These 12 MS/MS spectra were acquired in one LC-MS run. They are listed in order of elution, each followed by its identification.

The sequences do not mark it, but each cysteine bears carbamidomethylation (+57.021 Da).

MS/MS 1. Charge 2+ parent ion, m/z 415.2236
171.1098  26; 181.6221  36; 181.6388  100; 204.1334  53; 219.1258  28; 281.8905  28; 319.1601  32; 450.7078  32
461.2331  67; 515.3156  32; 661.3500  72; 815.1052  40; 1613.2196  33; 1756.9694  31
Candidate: APTVAADGK
Conf.: firm, 99%
PTMs: none
Elemental formula: C35H60N10O13
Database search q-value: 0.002
From protein: Nucleoporin NUP2 (NUP2, P32499)
Location: 683-691
Assignments: y_2 = 204.1334 | y_3 = 319.1601 | y_5 = 461.2331 | y_7 = 661.3500

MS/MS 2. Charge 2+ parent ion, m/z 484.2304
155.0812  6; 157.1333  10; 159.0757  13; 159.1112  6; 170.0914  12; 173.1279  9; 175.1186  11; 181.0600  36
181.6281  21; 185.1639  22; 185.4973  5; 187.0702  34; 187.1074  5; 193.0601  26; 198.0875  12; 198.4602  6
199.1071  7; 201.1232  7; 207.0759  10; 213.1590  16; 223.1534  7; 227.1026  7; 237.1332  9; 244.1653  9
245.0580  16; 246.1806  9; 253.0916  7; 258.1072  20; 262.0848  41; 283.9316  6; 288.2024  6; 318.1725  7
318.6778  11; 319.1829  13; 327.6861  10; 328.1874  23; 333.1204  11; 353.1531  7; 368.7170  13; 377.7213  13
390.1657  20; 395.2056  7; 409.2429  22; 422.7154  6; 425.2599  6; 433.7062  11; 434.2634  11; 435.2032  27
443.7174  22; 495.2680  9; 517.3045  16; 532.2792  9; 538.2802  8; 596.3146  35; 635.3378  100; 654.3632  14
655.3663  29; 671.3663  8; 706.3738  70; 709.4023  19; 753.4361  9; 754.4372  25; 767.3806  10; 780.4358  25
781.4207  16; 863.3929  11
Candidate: NM(ox)APEYVK
Conf.: firm, 99%
PTMs: oxidation on M2
Elemental formula: C42H66N10O14S
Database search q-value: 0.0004
From protein: Protein disulfide-isomerase (PDI1, P17967)
Location: 66-73
Assignments: b_2-CH4SO = 198.0875 | b_2-NH3 = 245.0580 | y_2 = 246.1806 | b_2 = 262.0848 | y_5++ = 318.1725 | b_3 = 333.1204 | int(PEY) = 390.1657 | y_3 = 409.2429 | y_4 = 538.2802 | y_5 = 635.3378 | y_6 = 706.3738

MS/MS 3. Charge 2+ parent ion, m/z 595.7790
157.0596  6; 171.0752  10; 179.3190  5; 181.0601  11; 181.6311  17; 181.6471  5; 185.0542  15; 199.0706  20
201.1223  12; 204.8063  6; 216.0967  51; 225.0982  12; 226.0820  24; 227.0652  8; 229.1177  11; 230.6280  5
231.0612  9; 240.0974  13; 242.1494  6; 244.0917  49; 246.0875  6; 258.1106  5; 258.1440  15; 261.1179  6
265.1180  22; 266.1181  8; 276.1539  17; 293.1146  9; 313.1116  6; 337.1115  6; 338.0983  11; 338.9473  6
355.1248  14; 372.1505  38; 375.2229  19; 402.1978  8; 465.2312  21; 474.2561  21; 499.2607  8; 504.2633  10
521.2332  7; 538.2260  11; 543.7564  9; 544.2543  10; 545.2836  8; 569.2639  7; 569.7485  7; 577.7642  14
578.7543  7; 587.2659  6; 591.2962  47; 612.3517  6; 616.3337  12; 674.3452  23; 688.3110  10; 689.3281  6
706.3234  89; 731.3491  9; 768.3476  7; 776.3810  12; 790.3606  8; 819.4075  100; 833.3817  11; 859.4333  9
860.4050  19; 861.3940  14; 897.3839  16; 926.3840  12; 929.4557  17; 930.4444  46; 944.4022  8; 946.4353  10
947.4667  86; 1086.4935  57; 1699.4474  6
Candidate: NEQLDSEVEK
Conf.: firm, 99%
PTMs: none
Elemental formula: C48H79N13O22
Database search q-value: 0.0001
From protein: Tropomyosin-2 (TPM2, P40414)
Location: 50-59
Assignments: int(LD-CO) = 201.1223 | a_2 = 216.0967 | b_2-H2O = 226.0820 | b_2-NH3 = 227.0652 | int(LD) = 229.1177 | int(QL) = 242.1494 | b_2 = 244.0917 | y_2-H2O = 258.1440 | y_2 = 276.1539 | b_3-NH3 = 355.1248 | b_3 = 372.1505 | y_3 = 375.2229 | y_8-H2O++ = 465.2312 | y_4 = 504.2633 | p-NH3++ = 587.2659 | y_5 = 591.2962 | y_6-H2O = 688.3110 | y_6 = 706.3234 | y_7 = 819.4075 | b_8-H2O = 897.3839 | y_8-H2O = 929.4557 | y_8-NH3 = 930.4444 | y_8 = 947.4667

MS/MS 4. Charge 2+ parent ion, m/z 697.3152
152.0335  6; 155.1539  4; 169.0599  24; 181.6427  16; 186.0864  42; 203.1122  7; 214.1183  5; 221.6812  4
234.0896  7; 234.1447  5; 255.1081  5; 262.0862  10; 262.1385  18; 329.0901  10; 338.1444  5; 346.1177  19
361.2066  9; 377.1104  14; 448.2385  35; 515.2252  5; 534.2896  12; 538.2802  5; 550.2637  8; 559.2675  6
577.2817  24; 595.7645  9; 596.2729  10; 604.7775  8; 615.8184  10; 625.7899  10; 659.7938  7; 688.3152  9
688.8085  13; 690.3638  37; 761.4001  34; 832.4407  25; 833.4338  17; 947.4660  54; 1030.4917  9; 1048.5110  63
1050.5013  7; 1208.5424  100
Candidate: GQCTDAALESVDK
Conf.: firm, 99%
PTMs: only the fixed ones
Elemental formula: C55H92N16O24S
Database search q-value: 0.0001
From protein: Serine palmitoyltransferase 2 (LCB2, P40970)
Location: 173-185
Assignments: b_2-NH3 = 169.0599 | b_2 = 186.0864 | int(CT-CO) = 234.0896 | int(CT) = 262.0862 | y_2 = 262.1385 | b_3-NH3 = 329.0901 | b_3 = 346.1177 | y_3 = 361.2066 | int(CTD) = 377.1104 | y_4 = 448.2385 | y_5-H2O = 559.2675 | y_5 = 577.2817 | y_11-H2O++ = 595.7645 | y_11++ = 604.7775 | y_12-H2O++ = 659.7938 | p-H2O++ = 688.3152 | y_6 = 690.3638 | y_7 = 761.4001 | y_8 = 832.4407 | y_9 = 947.4660 | y_10-H2O = 1030.4917 | y_10 = 1048.5110 | y_11 = 1208.5424

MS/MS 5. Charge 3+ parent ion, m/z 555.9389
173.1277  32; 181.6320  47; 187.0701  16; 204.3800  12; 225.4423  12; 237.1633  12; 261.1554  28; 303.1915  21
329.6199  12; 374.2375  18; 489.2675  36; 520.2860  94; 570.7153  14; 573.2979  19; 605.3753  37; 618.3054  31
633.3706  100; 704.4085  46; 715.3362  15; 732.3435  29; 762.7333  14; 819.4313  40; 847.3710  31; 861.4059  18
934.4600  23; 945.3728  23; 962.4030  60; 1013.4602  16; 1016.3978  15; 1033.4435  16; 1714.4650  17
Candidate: YRVTIADDNEDLNK
Conf.: firm, 99%
PTMs: none
Elemental formula: C70H112N20O27
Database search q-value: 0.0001
From protein: Probable intramembrane protease YKL100C (YKL100C, P34248)
Location: 233-246
Assignments: int(AD) = 187.0701 | y_2 = 261.1554 | y_3 = 374.2375 | y_4 = 489.2675 | b_4 = 520.2860 | a_5 = 605.3753 | y_5 = 618.3054 | b_5 = 633.3706 | b_6 = 704.4085 | y_6 = 732.3435 | b_7 = 819.4313 | y_7 = 847.3710 | b_8 = 934.4600 | y_8-NH3 = 945.3728 | y_8 = 962.4030 | y_9-NH3 = 1016.3978 | y_9 = 1033.4435

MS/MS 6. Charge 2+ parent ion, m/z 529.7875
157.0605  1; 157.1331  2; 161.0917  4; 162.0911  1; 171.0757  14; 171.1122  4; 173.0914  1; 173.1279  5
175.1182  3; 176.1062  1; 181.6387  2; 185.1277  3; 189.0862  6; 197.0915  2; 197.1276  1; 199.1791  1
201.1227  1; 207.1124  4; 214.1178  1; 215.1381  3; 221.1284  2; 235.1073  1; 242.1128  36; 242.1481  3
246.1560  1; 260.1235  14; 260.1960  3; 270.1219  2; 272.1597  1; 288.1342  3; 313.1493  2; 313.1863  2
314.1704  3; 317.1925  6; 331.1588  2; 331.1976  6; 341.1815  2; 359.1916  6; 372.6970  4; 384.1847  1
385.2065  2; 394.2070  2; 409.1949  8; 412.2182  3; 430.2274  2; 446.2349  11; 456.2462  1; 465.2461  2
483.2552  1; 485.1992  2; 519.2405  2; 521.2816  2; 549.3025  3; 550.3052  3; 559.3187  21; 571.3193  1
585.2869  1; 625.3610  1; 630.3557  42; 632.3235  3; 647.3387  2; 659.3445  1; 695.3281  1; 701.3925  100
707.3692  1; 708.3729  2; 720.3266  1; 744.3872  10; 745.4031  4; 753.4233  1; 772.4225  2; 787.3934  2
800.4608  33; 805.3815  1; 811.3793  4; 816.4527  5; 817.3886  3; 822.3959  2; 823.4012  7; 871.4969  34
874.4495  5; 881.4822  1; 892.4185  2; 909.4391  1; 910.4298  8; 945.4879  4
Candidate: LAELIEQDK
Conf.: good, 90%
PTMs: none
Elemental formula: C46H79N11O17
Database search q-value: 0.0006
From protein: Potassium-activated aldehyde dehydrogenase, mitochondrial (ALD4, P46367)
Location: 115-123
Assignments: a_2 = 157.1331 | b_2 = 185.1277 | y_4++ = 260.1235 | b_3 = 314.1704 | y_4 = 519.2405 | y_5 = 632.3235 | y_6 = 745.4031 | y_7 = 874.4495 | y_8 = 945.4879

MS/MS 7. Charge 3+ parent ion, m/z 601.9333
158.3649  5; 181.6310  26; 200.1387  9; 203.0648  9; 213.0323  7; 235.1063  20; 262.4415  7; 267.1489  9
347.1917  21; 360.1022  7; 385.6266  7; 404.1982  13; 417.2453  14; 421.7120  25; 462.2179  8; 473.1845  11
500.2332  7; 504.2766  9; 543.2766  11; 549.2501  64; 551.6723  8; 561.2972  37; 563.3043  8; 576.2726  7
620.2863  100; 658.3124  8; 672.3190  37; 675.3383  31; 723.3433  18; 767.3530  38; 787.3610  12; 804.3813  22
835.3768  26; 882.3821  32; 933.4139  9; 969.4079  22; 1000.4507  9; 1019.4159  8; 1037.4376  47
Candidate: AKLDDEYSDFASDAEK
Conf.: firm, 99%
PTMs: none
Elemental formula: C77H114N18O32
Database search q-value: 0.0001
From protein: Heat shock protein homolog SSE2 (SSE2, P32590)
Location: 583-598
Assignments: b_2 = 200.1387 | int(SD) = 203.0648 | y_3 = 347.1917 | int(DDE) = 360.1022 | y_4 = 462.2179 | int(LDDE) = 473.1845 | b_5 = 543.2766 | y_5 = 549.2501 | y_6 = 620.2863 | b_6 = 672.3190 | y_7 = 767.3530 | b_7 = 835.3768 | y_8 = 882.3821 | y_9 = 969.4079 | b_9 = 1037.4376

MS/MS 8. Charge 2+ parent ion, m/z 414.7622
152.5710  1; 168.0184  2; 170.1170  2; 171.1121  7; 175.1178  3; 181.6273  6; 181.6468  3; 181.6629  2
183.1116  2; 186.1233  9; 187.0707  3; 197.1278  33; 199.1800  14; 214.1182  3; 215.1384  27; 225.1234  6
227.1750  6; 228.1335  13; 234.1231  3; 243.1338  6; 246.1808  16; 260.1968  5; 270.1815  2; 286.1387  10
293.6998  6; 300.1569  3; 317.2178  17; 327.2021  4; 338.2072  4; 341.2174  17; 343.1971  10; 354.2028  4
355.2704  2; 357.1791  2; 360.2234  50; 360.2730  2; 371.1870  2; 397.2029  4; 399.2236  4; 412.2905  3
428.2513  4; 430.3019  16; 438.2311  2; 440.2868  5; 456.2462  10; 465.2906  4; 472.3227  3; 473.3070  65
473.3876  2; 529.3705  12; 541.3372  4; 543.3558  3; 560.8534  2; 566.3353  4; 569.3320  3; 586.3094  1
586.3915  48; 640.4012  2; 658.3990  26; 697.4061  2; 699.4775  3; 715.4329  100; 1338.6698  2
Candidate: IGEVLGIK
Conf.: firm, 99%
PTMs: none
Elemental formula: C38H69N9O11
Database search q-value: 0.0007
From protein: Protein translocation protein SEC63 (SEC63, P14906)
Location: 403-410
Assignments: b_2 = 171.1121 | y_2 = 260.1968 | int(VLG) = 270.1815 | int(GEV) = 286.1387 | b_3 = 300.1569 | y_3 = 317.2178 | b_4 = 399.2236 | y_4-H2O = 412.2905 | y_4 = 430.3019 | y_5 = 529.3705 | a_6 = 541.3372 | b_6 = 569.3320 | y_6-H2O = 640.4012 | y_7 = 715.4329

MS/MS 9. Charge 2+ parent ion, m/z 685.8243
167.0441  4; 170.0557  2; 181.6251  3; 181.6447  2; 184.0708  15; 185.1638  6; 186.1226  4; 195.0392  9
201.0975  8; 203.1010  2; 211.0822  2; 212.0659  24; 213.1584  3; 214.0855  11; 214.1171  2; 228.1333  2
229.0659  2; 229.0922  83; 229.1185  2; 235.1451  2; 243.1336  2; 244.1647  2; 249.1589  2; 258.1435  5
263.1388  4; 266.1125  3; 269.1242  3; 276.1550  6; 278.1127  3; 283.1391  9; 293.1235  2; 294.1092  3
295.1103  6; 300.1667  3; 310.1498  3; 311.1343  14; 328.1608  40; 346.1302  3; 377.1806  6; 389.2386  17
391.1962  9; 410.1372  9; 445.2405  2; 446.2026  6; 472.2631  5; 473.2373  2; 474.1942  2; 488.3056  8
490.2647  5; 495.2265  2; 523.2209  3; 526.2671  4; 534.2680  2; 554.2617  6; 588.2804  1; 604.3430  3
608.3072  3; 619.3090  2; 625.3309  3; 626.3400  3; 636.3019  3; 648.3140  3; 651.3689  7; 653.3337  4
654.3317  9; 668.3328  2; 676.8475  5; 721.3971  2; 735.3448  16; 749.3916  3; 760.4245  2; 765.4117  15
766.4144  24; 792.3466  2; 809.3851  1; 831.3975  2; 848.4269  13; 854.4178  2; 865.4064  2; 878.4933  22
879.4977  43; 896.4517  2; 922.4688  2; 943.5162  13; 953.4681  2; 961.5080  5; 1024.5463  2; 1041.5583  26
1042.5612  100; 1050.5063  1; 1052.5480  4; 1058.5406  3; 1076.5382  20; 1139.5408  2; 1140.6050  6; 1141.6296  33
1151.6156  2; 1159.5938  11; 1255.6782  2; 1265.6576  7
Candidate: FM(ox)DLLSNEMVR
Conf.: good, 90%
PTMs: oxidation on M2
Elemental formula: C58H95N15O19S2
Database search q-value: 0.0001
From protein: FACT complex subunit SPT16 (SPT16, P32558)
Location: 194-204
Assignments: b_2 = 295.1103 | b_3 = 410.1372 | a_4 = 495.2265 | b_4 = 523.2209 | y_4 = 534.2680 | a_5 = 608.3072 | b_5 = 636.3019 | y_5 = 648.3140 | y_6 = 735.3448 | y_7-NH3 = 831.3975 | y_7 = 848.4269 | y_8 = 961.5080 | y_9 = 1076.5382

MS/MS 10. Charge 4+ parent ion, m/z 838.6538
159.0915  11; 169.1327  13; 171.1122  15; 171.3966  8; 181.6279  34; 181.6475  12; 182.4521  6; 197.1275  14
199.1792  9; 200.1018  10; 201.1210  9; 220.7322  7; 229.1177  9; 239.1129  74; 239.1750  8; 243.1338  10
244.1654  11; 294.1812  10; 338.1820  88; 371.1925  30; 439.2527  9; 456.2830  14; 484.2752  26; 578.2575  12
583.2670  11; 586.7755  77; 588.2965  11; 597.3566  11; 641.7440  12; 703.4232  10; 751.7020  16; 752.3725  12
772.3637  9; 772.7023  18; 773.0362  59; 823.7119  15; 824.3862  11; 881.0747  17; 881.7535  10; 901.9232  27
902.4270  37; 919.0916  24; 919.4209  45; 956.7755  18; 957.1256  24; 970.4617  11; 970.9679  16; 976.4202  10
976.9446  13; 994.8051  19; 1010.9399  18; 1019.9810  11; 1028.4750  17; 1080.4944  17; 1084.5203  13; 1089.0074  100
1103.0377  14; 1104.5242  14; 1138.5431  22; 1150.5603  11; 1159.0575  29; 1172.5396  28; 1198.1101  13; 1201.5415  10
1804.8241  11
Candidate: LGAELIDMDQVQVHPTGFIDPNDRENNWK
Conf.: good, 90%
PTMs: none
Elemental formula: C146H223N41O48S
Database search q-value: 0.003
From protein: Fumarate reductase 2 (OSM1, P21375)
Location: 268-296
Assignments: immonium W = 159.0915 | b_2 = 171.1122 | b_4 = 371.1925 | a_5 = 456.2830 | b_5 = 484.2752 | y_9-NH3++ = 578.2575 | y_9++ = 586.7755 | b_6 = 597.3566 | y_15++ = 901.9232 | y_15++ 13C = 902.4270 | y_23+++ = 919.0916 | y_23+++ 13C = 919.4209 | y_24+++ = 956.7755 | y_16++ = 970.4617 | y_16++ 13C = 970.9679 | y_17++ = 1019.9810 | y_9 = 1172.5396

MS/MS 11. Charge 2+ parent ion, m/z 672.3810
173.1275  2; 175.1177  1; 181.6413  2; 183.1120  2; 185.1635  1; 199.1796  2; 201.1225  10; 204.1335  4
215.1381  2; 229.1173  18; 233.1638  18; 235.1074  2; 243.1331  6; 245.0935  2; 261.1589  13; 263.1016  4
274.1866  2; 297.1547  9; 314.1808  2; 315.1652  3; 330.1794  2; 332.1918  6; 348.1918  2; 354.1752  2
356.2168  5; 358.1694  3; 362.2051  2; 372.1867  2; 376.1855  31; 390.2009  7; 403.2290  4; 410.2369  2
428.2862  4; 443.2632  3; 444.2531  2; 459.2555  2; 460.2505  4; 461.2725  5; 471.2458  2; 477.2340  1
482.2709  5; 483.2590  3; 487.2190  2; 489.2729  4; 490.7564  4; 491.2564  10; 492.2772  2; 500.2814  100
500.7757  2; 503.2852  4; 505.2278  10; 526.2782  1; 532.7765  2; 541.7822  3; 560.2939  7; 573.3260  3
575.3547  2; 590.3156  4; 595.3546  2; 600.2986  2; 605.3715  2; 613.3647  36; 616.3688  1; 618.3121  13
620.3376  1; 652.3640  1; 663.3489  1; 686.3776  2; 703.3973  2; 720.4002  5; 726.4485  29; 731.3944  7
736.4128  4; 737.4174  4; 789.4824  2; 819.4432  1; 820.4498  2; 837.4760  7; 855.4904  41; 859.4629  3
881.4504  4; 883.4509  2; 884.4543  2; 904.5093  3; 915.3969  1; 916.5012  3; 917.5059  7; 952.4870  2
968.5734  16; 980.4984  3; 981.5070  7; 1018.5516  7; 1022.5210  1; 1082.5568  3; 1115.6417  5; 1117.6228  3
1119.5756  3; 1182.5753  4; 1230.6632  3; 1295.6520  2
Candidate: LDFLEIIPAQGK
Conf.: firm, 99%
PTMs: none
Elemental formula: C63H102N14O18
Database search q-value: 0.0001
From protein: Inner nuclear membrane protein SRC1 (SRC1, Q03707)
Location: 544-555
Assignments: a_2 = 201.1225 | y_2 = 204.1335 | int(LE-CO) = 215.1381 | b_2 = 229.1173 | int(FL-CO) = 233.1638 | int(DF-CO) = 235.1074 | int(LE) = 243.1331 | int(FL) = 261.1589 | int(DF) = 263.1016 | int(PAQ) = 297.1547 | y_3-H2O = 314.1808 | y_3-NH3 = 315.1652 | y_3 = 332.1918 | a_3 = 348.1918 | int(PAQG) = 354.1752 | int(LEI) = 356.2168 | b_3 = 376.1855 | int(FLE) = 390.2009 | y_4 = 403.2290 | int(IPAQ) = 410.2369 | a_4 = 461.2725 | y_5-NH3 = 483.2590 | b_4 = 489.2729 | y_5 = 500.2814 | int(FLEI) = 503.2852 | int(DFLE) = 505.2278 | a_5 = 590.3156 | b_5-H2O = 600.2986 | y_6 = 613.3647 | b_5 = 618.3121 | a_6 = 703.3973 | y_7 = 726.4485 | b_6 = 731.3944 | y_8-H2O = 837.4760 | y_8 = 855.4904 | y_9 = 968.5734 | y_10 = 1115.6417 | y_11 = 1230.6632
Probably mixed in: AFGIHPLTTEDIFLGEVR (3+, m/z 672.36): y_1 = 175.1177 | y_2 = 274.1866 | y_4 = 460.2505 | b_5 = 526.2782 | y_6 = 720.4002 | b_7 = 736.4128 | b_11 = 1182.5753 | b_12 = 1295.6520

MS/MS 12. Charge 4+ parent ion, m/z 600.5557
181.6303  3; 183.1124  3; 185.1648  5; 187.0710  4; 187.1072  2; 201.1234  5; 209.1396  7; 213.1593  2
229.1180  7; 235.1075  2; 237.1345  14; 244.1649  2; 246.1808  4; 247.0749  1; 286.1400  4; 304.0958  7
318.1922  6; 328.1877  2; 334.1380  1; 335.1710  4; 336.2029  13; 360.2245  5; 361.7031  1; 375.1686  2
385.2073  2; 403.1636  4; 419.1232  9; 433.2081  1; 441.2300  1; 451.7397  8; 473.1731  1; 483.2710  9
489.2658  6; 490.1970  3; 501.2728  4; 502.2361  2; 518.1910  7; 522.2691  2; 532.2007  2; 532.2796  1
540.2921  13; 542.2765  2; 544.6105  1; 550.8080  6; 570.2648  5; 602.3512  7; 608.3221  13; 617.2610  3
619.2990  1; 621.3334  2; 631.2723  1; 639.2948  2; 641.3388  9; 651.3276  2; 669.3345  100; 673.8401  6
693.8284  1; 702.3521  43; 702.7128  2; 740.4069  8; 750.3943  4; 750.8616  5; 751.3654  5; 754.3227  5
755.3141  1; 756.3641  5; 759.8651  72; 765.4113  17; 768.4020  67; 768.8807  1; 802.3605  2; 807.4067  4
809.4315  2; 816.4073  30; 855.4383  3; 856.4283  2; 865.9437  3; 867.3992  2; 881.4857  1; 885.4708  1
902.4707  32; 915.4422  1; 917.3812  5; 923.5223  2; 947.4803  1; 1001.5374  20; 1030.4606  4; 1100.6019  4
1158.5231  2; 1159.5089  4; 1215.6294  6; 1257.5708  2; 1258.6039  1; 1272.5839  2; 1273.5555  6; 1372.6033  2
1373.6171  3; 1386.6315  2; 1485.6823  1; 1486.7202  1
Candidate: HVVFGEVLDGMDVVHYIENVK
Conf.: firm, 99%
PTMs: none
Elemental formula: C109H167N27O32S
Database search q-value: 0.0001
From protein: Peptidyl-prolyl cis-trans isomerase D (CPR5, P35176)
Location: 157-177
Assignments: int(VL-CO) = 185.1648 | int(GE) = 187.0710 | int(EV-CO) = 201.1234 | a_2 = 209.1396 | int(VL) = 213.1593 | int(EV) = 229.1180 | b_2 = 237.1345 | y_2 = 246.1808 | int(MD) = 247.0749 | int(GEV) = 286.1400 | int(DGM) = 304.0958 | b_3-H2O = 318.1922 | int(VLD) = 328.1877 | int(FGE) = 334.1380 | b_6++ = 335.1710 | b_3 = 336.2029 | y_3 = 360.2245 | int(VLDG) = 385.2073 | int(GMDV) = 403.1636 | int(DGMD) = 419.1232 | int(VFGE) = 433.2081 | y_7++ = 451.7397 | b_4 = 483.2710 | y_4 = 489.2658 | y_8++ = 501.2728 | b_5 = 540.2921 | y_14+++ = 544.6105 | y_9++ = 550.8080 | y_5 = 602.3512 | y_10++ = 608.3221 | a_6 = 641.3388 | b_6-H2O = 651.3276 | b_6 = 669.3345 | y_11++ = 673.8401 | y_12++ = 702.3521 | a_7 = 740.4069 | b_7-H2O = 750.3943 | y_13-H2O++ = 750.8616 | y_13-H2O++ 13C = 751.3654 | y_13++ = 759.8651 | y_6 = 765.4113 | b_7 = 768.4020 | y_14-H2O++ = 807.4067 | y_14++ = 816.4073 | y_15++ = 865.9437 | b_8 = 881.4857 | y_7 = 902.4707 | y_8 = 1001.5374 | y_9 = 1100.6019 | y_10 = 1215.6294

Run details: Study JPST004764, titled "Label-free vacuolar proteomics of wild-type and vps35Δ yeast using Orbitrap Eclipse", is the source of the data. The sample under study is from Saccharomyces cerevisiae. Vacuole isolation from stationary-phase cells; digestion with the Preomics iST kit; label-free DDA on an Orbitrap Eclipse with FAIMS (-45/-65 V); Proteome Discoverer search against UniProt yeast, 1% FDR. Sample conditions: strain: BY4741; material: isolated vacuoles; genotype: vps35 deletion; time: stationary phase. Digestion enzyme: trypsin. Fragment spectra were generated by HCD and measured on Orbitrap Eclipse.